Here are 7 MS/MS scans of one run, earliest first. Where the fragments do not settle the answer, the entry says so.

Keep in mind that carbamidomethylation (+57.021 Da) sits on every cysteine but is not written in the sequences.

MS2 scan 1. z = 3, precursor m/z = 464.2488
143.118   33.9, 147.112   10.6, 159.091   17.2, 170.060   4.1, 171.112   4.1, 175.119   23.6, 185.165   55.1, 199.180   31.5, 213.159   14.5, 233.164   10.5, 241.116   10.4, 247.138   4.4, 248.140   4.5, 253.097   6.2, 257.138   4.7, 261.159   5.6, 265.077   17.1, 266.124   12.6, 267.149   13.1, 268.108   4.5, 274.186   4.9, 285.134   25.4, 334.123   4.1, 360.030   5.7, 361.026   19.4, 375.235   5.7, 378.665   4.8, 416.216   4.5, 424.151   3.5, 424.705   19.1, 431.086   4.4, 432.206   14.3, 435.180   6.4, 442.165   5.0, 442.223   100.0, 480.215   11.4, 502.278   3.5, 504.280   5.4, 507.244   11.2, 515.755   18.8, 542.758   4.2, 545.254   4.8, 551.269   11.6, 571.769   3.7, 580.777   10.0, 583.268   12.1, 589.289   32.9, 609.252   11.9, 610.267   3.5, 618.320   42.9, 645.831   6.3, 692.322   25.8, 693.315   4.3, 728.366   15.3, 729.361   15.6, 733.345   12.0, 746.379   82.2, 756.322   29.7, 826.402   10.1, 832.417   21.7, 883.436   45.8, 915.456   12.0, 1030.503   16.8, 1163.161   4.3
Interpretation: VLFFHQNETVR selected as M+1
Confidence: secure, 99%
Runners-up: none found
Theoretical neutral mass: 1388.7201 Da; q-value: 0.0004; From protein: Cis/trans isomerase (cti, Q6MMH8); Taxon: Bdellovibrio bacteriovorus; Observed mass: 1389.725 Da (M+1 peak); Residues the ladder does not order: none
Ion assignments:
143.118   33.9 [unknown], 147.112   10.6 [unknown], 159.091   17.2 [unknown], 170.060   4.1 [unknown], 171.112   4.1 [unknown], 175.119   23.6 [y_1+], 185.165   55.1 [a_2+], 199.180   31.5 [unknown], 213.159   14.5 [b_2+], 233.164   10.5 [int LF-CO], 241.116   10.4 [unknown], 247.138   4.4 [unknown], 248.140   4.5 [unknown], 253.097   6.2 [unknown], 257.138   4.7 [int FH-CO], 261.159   5.6 [int LF], 265.077   17.1 [unknown], 266.124   12.6 [int HQ], 267.149   13.1 [unknown], 268.108   4.5 [unknown], 274.186   4.9 [y_2+], 285.134   25.4 [int FH], 334.123   4.1 [unknown], 360.030   5.7 [unknown], 361.026   19.4 [unknown], 375.235   5.7 [y_3+], 378.665   4.8 [unknown], 416.216   4.5 [unknown], 424.151   3.5 [unknown], 424.705   19.1 [unknown], 431.086   4.4 [unknown], 432.206   14.3 [unknown], 435.180   6.4 [unknown], 442.165   5.0 [unknown], 442.223   100.0 [y_7++], 480.215   11.4 [unknown], 502.278   3.5 [unknown], 504.280   5.4 [y_4+], 507.244   11.2 [y_8-NH3++], 515.755   18.8 [y_8++], 542.758   4.2 [unknown], 545.254   4.8 [unknown], 551.269   11.6 [unknown], 571.769   3.7 [unknown], 580.777   10.0 [y_9-NH3++], 583.268   12.1 [unknown], 589.289   32.9 [y_9++], 609.252   11.9 [unknown], 610.267   3.5 [unknown], 618.320   42.9 [y_5+], 645.831   6.3 [y_10++], 692.322   25.8 [unknown], 693.315   4.3 [unknown], 728.366   15.3 [y_6-H2O+], 729.361   15.6 [unknown], 733.345   12.0 [unknown], 746.379   82.2 [y_6+], 756.322   29.7 [unknown], 826.402   10.1 [unknown], 832.417   21.7 [unknown], 883.436   45.8 [y_7+], 915.456   12.0 [unknown], 1030.503   16.8 [y_8+], 1163.161   4.3 [unknown]

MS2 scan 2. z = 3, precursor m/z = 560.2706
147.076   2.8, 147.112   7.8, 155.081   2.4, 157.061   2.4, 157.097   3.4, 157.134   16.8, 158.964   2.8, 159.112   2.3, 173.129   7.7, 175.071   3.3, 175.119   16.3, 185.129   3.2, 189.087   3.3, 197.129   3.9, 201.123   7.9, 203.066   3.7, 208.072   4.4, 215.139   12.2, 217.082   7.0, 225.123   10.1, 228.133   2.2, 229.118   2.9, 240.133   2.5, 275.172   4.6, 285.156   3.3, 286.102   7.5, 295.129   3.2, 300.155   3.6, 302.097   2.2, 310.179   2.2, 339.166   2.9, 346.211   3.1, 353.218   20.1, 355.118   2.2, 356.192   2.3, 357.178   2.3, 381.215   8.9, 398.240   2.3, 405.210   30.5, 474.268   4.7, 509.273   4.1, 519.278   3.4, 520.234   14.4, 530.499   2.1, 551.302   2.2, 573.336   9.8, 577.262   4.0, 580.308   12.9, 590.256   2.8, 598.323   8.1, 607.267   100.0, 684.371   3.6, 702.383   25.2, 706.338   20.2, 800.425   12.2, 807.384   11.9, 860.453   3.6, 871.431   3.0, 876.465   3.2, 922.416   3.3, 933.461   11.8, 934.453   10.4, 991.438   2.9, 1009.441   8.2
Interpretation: ELGVQAASDTVSDTER selected as M+1
Confidence: secure, 99%
Runners-up: none found
Theoretical neutral mass: 1676.7853 Da; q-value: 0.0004; Observed mass: 1677.790 Da (M+1 peak); Residues the ladder does not order: E1-G3, V4-A6, T14-E15
Ion assignments:
147.076   2.8 [unknown], 147.112   7.8 [unknown], 155.081   2.4 [unknown], 157.061   2.4 [unknown], 157.097   3.4 [int GV], 157.134   16.8 [unknown], 158.964   2.8 [unknown], 159.112   2.3 [unknown], 173.129   7.7 [int TV-CO], 175.071   3.3 [int SD-CO], 175.119   16.3 [y_1+], 185.129   3.2 [unknown], 189.087   3.3 [int DT-CO], 197.129   3.9 [unknown], 201.123   7.9 [int TV], 203.066   3.7 [int SD], 208.072   4.4 [unknown], 215.139   12.2 [a_2+], 217.082   7.0 [int DT], 225.123   10.1 [b_2-H2O+], 228.133   2.2 [int VQ], 229.118   2.9 [unknown], 240.133   2.5 [unknown], 275.172   4.6 [unknown], 285.156   3.3 [int GVQ], 286.102   7.5 [unknown], 295.129   3.2 [y_5-H2O++], 300.155   3.6 [b_3+], 302.097   2.2 [unknown], 310.179   2.2 [unknown], 339.166   2.9 [unknown], 346.211   3.1 [unknown], 353.218   20.1 [unknown], 355.118   2.2 [unknown], 356.192   2.3 [int GVQA], 357.178   2.3 [unknown], 381.215   8.9 [b_4-H2O+], 398.240   2.3 [int LGVQ], 405.210   30.5 [y_3+], 474.268   4.7 [unknown], 509.273   4.1 [b_5-H2O+], 519.278   3.4 [unknown], 520.234   14.4 [y_4+], 530.499   2.1 [unknown], 551.302   2.2 [unknown], 573.336   9.8 [unknown], 577.262   4.0 [unknown], 580.308   12.9 [b_6-H2O+], 590.256   2.8 [unknown], 598.323   8.1 [b_6+], 607.267   100.0 [y_5+], 684.371   3.6 [unknown], 702.383   25.2 [unknown], 706.338   20.2 [y_6+], 800.425   12.2 [unknown], 807.384   11.9 [y_7+], 860.453   3.6 [unknown], 871.431   3.0 [unknown], 876.465   3.2 [unknown], 922.416   3.3 [y_8+], 933.461   11.8 [unknown], 934.453   10.4 [unknown], 991.438   2.9 [y_9-H2O+], 1009.441   8.2 [y_9+]

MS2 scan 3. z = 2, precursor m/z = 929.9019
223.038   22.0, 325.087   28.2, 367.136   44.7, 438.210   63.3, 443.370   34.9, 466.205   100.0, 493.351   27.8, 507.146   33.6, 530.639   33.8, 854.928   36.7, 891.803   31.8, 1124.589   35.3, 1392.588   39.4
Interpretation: GGDHVIAM(+15.99)DDMYGGTFR selected as M+1
Confidence: uncertain, 40%
Runners-up: GGDHVIAMDDM(+15.99)YGGTFR selected as M+1 (outside chance, 20%); none of these (uncertain, 40%)
The site of the modification is ambiguous.
Observed mass: 1857.789 Da (M+1 peak)
Ion assignments, assuming the first:
223.038   22.0 [unknown], 325.087   28.2 [unknown], 367.136   44.7 [b_4+], 438.210   63.3 [a_5+], 443.370   34.9 [unknown], 466.205   100.0 [b_5+], 493.351   27.8 [unknown], 507.146   33.6 [unknown], 530.639   33.8 [unknown], 854.928   36.7 [unknown], 891.803   31.8 [unknown], 1124.589   35.3 [unknown], 1392.588   39.4 [y_12+]

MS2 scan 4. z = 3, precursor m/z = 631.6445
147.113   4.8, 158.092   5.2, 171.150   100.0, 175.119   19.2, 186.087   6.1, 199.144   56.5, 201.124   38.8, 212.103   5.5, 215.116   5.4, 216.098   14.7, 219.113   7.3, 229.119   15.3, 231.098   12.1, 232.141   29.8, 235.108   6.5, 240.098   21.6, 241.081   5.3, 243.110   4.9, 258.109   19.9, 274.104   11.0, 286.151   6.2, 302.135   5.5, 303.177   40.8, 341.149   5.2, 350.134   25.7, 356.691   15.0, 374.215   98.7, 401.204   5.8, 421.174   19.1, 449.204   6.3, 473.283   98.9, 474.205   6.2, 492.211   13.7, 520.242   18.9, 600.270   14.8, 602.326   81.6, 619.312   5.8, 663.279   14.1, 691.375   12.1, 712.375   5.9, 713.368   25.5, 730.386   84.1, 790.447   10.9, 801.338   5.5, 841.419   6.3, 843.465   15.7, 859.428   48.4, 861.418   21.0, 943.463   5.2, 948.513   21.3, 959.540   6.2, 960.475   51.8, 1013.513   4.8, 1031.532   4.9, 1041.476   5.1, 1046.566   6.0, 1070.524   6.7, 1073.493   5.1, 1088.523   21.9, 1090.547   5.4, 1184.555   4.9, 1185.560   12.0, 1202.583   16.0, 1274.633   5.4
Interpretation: VVSDFAANGATEQEVAAGR selected as M+1
Confidence: secure, 99%
Runners-up: none found
Theoretical neutral mass: 1890.9072 Da; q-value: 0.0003; From protein: Peptidase, M16 family (Bd1078, Q6MNZ4); Taxon: Bdellovibrio bacteriovorus; Observed mass: 1891.912 Da (M+1 peak); Residues the ladder does not order: S3-D4, F5-A6
Ion assignments:
147.113   4.8 [unknown], 158.092   5.2 [y_1-NH3+], 171.150   100.0 [a_2+], 175.119   19.2 [y_1+], 186.087   6.1 [int AN], 199.144   56.5 [b_2+], 201.124   38.8 [int EV-CO], 212.103   5.5 [unknown], 215.116   5.4 [y_2-NH3+], 216.098   14.7 [unknown], 219.113   7.3 [int FA], 229.119   15.3 [int EV], 231.098   12.1 [int TE], 232.141   29.8 [y_2+], 235.108   6.5 [unknown], 240.098   21.6 [int EQ-H2O], 241.081   5.3 [unknown], 243.110   4.9 [int ANG], 258.109   19.9 [int EQ], 274.104   11.0 [unknown], 286.151   6.2 [y_3-NH3+], 302.135   5.5 [int VSD], 303.177   40.8 [y_3+], 341.149   5.2 [unknown], 350.134   25.7 [int SDF], 356.691   15.0 [y_7-H2O++], 374.215   98.7 [y_4+], 401.204   5.8 [b_4+], 421.174   19.1 [int SDFA], 449.204   6.3 [int VSDF], 473.283   98.9 [y_5+], 474.205   6.2 [unknown], 492.211   13.7 [unknown], 520.242   18.9 [unknown], 600.270   14.8 [unknown], 602.326   81.6 [y_6+], 619.312   5.8 [b_6+], 663.279   14.1 [unknown], 691.375   12.1 [unknown], 712.375   5.9 [y_7-H2O+], 713.368   25.5 [unknown], 730.386   84.1 [y_7+], 790.447   10.9 [unknown], 801.338   5.5 [unknown], 841.419   6.3 [y_8-H2O+], 843.465   15.7 [unknown], 859.428   48.4 [y_8+], 861.418   21.0 [b_9+], 943.463   5.2 [unknown], 948.513   21.3 [unknown], 959.540   6.2 [unknown], 960.475   51.8 [y_9+], 1013.513   4.8 [y_10-H2O+], 1031.532   4.9 [unknown], 1041.476   5.1 [unknown], 1046.566   6.0 [unknown], 1070.524   6.7 [y_11-H2O+], 1073.493   5.1 [unknown], 1088.523   21.9 [y_11+], 1090.547   5.4 [unknown], 1184.555   4.9 [y_12-H2O+], 1185.560   12.0 [y_12-NH3+], 1202.583   16.0 [y_12+], 1274.633   5.4 [unknown]

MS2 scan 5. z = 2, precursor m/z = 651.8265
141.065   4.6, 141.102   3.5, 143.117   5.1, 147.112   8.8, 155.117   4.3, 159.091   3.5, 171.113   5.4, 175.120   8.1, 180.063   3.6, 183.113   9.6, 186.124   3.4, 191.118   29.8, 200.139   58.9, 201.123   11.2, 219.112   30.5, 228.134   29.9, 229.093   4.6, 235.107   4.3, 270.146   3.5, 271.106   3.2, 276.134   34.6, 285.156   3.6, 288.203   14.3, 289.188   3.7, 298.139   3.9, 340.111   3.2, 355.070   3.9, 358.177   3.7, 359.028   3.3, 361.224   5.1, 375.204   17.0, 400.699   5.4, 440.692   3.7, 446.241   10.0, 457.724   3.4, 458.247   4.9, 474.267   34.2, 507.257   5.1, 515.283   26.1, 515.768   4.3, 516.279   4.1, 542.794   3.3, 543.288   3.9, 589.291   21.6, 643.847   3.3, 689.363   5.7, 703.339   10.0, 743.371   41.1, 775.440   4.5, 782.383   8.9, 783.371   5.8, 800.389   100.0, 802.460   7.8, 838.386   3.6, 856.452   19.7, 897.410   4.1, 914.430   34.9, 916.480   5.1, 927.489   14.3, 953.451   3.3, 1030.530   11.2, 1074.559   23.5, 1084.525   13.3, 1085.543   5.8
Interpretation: AFGLNPNN(+0.98)GELR
Confidence: secure, 99%
Runners-up: none found
Theoretical neutral mass: 1301.6364 Da; Error: +1.6 ppm; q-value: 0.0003; From protein: Uncharacterized protein (B9G79_17870, A0A1Z3NCW0); Taxon: Bdellovibrio bacteriovorus; Observed mass: 1301.638 Da; Residues the ladder does not order: A1-F2, G9-E10
Ion assignments:
141.065   4.6 [unknown], 141.102   3.5 [unknown], 143.117   5.1 [int GL-CO], 147.112   8.8 [unknown], 155.117   4.3 [unknown], 159.091   3.5 [unknown], 171.113   5.4 [int GL], 175.120   8.1 [y_1+], 180.063   3.6 [unknown], 183.113   9.6 [unknown], 186.124   3.4 [unknown], 191.118   29.8 [a_2+], 200.139   58.9 [int LN-CO], 201.123   11.2 [unknown], 219.112   30.5 [b_2+], 228.134   29.9 [int LN], 229.093   4.6 [unknown], 235.107   4.3 [unknown], 270.146   3.5 [unknown], 271.106   3.2 [unknown], 276.134   34.6 [b_3+], 285.156   3.6 [int GLN], 288.203   14.3 [y_2+], 289.188   3.7 [unknown], 298.139   3.9 [unknown], 340.111   3.2 [unknown], 355.070   3.9 [unknown], 358.177   3.7 [unknown], 359.028   3.3 [unknown], 361.224   5.1 [unknown], 375.204   17.0 [unknown], 400.699   5.4 [y_7++], 440.692   3.7 [unknown], 446.241   10.0 [unknown], 457.724   3.4 [y_8++], 458.247   4.9 [unknown], 474.267   34.2 [y_4+], 507.257   5.1 [unknown], 515.283   26.1 [unknown], 515.768   4.3 [unknown], 516.279   4.1 [unknown], 542.794   3.3 [unknown], 543.288   3.9 [unknown], 589.291   21.6 [y_5+], 643.847   3.3 [unknown], 689.363   5.7 [unknown], 703.339   10.0 [y_6+], 743.371   41.1 [unknown], 775.440   4.5 [unknown], 782.383   8.9 [y_7-H2O+], 783.371   5.8 [y_7-NH3+], 800.389   100.0 [y_7+], 802.460   7.8 [unknown], 838.386   3.6 [unknown], 856.452   19.7 [unknown], 897.410   4.1 [y_8-NH3+], 914.430   34.9 [y_8+], 916.480   5.1 [unknown], 927.489   14.3 [unknown], 953.451   3.3 [unknown], 1030.530   11.2 [unknown], 1074.559   23.5 [unknown], 1084.525   13.3 [y_10+], 1085.543   5.8 [unknown]

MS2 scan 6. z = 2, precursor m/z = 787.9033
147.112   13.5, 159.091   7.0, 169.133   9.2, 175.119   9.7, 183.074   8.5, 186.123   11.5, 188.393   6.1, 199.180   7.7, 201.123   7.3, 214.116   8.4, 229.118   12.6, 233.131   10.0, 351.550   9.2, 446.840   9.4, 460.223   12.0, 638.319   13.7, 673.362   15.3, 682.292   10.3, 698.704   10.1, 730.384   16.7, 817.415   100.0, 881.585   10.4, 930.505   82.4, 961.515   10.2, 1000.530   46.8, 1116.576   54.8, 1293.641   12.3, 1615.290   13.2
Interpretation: LDTQWLSGAAINER selected as M+1
Confidence: secure, 99%
Runners-up: none found
Theoretical neutral mass: 1572.7896 Da; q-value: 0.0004; From protein: HTTM domain-containing protein (Bd2874, Q6MJA7); Taxon: Bdellovibrio bacteriovorus; Observed mass: 1573.792 Da (M+1 peak); Residues the ladder does not order: L1-D2, T3-Q4, A9-E13
Ion assignments:
147.112   13.5 [unknown], 159.091   7.0 [imm. W], 169.133   9.2 [unknown], 175.119   9.7 [y_1+], 183.074   8.5 [unknown], 186.123   11.5 [unknown], 188.393   6.1 [unknown], 199.180   7.7 [unknown], 201.123   7.3 [a_2+], 214.116   8.4 [unknown], 229.118   12.6 [b_2+], 233.131   10.0 [unknown], 351.550   9.2 [unknown], 446.840   9.4 [unknown], 460.223   12.0 [unknown], 638.319   13.7 [unknown], 673.362   15.3 [y_6+], 682.292   10.3 [unknown], 698.704   10.1 [unknown], 730.384   16.7 [y_7+], 817.415   100.0 [y_8+], 881.585   10.4 [unknown], 930.505   82.4 [y_9+], 961.515   10.2 [unknown], 1000.530   46.8 [unknown], 1116.576   54.8 [y_10+], 1293.641   12.3 [unknown], 1615.290   13.2 [unknown]

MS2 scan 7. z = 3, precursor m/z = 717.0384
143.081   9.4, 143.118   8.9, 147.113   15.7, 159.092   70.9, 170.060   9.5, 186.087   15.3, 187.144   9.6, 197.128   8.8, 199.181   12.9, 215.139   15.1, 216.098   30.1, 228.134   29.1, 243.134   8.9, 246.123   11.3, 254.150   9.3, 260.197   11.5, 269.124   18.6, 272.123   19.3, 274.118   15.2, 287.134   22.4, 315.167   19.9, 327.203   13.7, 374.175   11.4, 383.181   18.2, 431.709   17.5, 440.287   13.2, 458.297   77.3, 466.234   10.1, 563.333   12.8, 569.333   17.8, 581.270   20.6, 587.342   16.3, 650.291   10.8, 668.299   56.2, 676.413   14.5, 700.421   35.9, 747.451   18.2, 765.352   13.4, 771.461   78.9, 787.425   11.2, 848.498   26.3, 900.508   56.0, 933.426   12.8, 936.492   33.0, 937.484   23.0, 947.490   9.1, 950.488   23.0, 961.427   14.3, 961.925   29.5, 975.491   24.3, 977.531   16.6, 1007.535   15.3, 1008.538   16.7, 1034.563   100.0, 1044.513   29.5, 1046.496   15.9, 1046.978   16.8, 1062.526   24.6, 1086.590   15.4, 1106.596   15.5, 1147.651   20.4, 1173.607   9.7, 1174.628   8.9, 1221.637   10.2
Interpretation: SLQHDSPPLSWEAIEPTLK selected as M+1
Confidence: secure, 99%
Runners-up: none found
Theoretical neutral mass: 2147.0899 Da; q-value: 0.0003; From protein: ABC transporter (B9G79_08140, A0A1Z3N7T1); Taxon: Bdellovibrio bacteriovorus; Observed mass: 2148.093 Da (M+1 peak); Residues the ladder does not order: S1-H4, P16-T17
Ion assignments:
143.081   9.4 [unknown], 143.118   8.9 [unknown], 147.113   15.7 [y_1+], 159.092   70.9 [imm. W], 170.060   9.5 [unknown], 186.087   15.3 [unknown], 187.144   9.6 [int TL-CO], 197.128   8.8 [int TL-H2O], 199.181   12.9 [unknown], 215.139   15.1 [int TL], 216.098   30.1 [unknown], 228.134   29.1 [unknown], 243.134   8.9 [int IE], 246.123   11.3 [int SW-CO], 254.150   9.3 [unknown], 260.197   11.5 [y_2+], 269.124   18.6 [unknown], 272.123   19.3 [unknown], 274.118   15.2 [int SW], 287.134   22.4 [unknown], 315.167   19.9 [unknown], 327.203   13.7 [unknown], 374.175   11.4 [b_7-H2O++], 383.181   18.2 [b_7++], 431.709   17.5 [b_8++], 440.287   13.2 [y_4-H2O+], 458.297   77.3 [y_4+], 466.234   10.1 [b_4+], 563.333   12.8 [unknown], 569.333   17.8 [y_5-H2O+], 581.270   20.6 [b_5+], 587.342   16.3 [y_5+], 650.291   10.8 [b_6-H2O+], 668.299   56.2 [b_6+], 676.413   14.5 [unknown], 700.421   35.9 [y_6+], 747.451   18.2 [unknown], 765.352   13.4 [b_7+], 771.461   78.9 [y_7+], 787.425   11.2 [unknown], 848.498   26.3 [unknown], 900.508   56.0 [y_8+], 933.426   12.8 [unknown], 936.492   33.0 [unknown], 937.484   23.0 [unknown], 947.490   9.1 [a_9+], 950.488   23.0 [unknown], 961.427   14.3 [unknown], 961.925   29.5 [unknown], 975.491   24.3 [b_9+], 977.531   16.6 [unknown], 1007.535   15.3 [unknown], 1008.538   16.7 [unknown], 1034.563   100.0 [unknown], 1044.513   29.5 [b_10-H2O+], 1046.496   15.9 [unknown], 1046.978   16.8 [unknown], 1062.526   24.6 [b_10+], 1086.590   15.4 [y_9+], 1106.596   15.5 [unknown], 1147.651   20.4 [unknown], 1173.607   9.7 [y_10+], 1174.628   8.9 [unknown], 1221.637   10.2 [unknown]

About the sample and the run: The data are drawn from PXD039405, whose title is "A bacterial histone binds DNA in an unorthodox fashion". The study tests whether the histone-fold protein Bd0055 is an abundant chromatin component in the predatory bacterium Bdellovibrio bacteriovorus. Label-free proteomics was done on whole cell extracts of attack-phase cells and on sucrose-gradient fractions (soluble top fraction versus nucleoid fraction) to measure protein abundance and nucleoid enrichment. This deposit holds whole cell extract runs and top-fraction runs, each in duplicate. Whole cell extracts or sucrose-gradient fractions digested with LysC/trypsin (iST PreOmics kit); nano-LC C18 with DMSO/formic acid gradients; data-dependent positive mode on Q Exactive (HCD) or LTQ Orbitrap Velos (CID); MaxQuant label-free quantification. Experimental condition: organism: Bdellovibrio bacteriovorus; material: cells; extract: whole cell extract; method: Q Exactive, HCD, 120 min gradient. Enzymatic digestion was performed using trypsin. Ions fragmented via HCD.